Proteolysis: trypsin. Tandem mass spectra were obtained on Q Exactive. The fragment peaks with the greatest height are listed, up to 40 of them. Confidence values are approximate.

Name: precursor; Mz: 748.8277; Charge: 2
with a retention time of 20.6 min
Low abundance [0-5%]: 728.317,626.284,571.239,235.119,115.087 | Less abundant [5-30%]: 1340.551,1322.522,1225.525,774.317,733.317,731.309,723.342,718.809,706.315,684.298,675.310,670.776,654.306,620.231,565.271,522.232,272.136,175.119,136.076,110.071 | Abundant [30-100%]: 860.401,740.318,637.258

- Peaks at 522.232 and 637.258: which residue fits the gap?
  The step is 115.026; aspartate (D) has residue mass 115.027 and matches it.

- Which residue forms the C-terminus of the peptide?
  Arginine, i.e. R.

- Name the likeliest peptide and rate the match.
  RDYSDHPSGGSYR (secure)

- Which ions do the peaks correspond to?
  110.071  immonium H
136.076  immonium Y
175.119  y1
235.119  internal-HP
272.136  b2
522.232  b4
571.239  b11-18^2
620.231  b5-17
626.284  y6
637.258  b5
670.776  y12^2
706.315  y7-17
723.342  y7
740.318  precursor-17^2
774.317  b6
860.401  y8
1225.525  y11
1340.551  y12

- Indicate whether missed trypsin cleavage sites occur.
  Number missed: 1, directly after R1.

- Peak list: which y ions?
  y1, y6, y7, y8, y11 and y12.

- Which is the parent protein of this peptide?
  RBMX like 1 (RBMXL1, F1NZD3), residues 265 to 277; number of other genes with the same peptide: 1.

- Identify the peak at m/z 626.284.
  The identity of the m/z 626.284 peak is y6: the last 6 residues (SGGSYR), charge 1+.